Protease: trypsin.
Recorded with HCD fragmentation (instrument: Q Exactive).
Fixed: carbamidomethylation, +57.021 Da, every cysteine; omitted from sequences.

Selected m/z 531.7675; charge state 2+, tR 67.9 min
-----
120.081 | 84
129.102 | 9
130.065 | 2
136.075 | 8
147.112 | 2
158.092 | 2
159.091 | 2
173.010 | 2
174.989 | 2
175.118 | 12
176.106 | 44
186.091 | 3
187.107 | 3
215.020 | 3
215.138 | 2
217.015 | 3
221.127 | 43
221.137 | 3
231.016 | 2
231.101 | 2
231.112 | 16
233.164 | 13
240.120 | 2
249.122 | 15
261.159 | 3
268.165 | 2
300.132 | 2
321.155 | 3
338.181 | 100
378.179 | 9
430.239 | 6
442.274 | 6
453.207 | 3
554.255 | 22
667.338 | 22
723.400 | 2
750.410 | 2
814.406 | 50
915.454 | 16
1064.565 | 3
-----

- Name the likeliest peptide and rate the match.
  * FTFLTDYR | secure, 99%

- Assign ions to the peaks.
  120.08 Imm-F
136.08 Imm-Y
158.09 y(1)-NH3+
175.12 y(1)+
215.14 int. LT
221.13 a(2)+
231.11 b(2)-H2O+
233.16 int. FL-CO
249.12 b(2)+
261.16 int. FL
321.16 y(2)-NH3+
338.18 y(2)+
378.18 b(3)-H2O+
453.21 y(3)+
554.26 y(4)+
667.34 y(5)+
814.41 y(6)+
915.45 y(7)+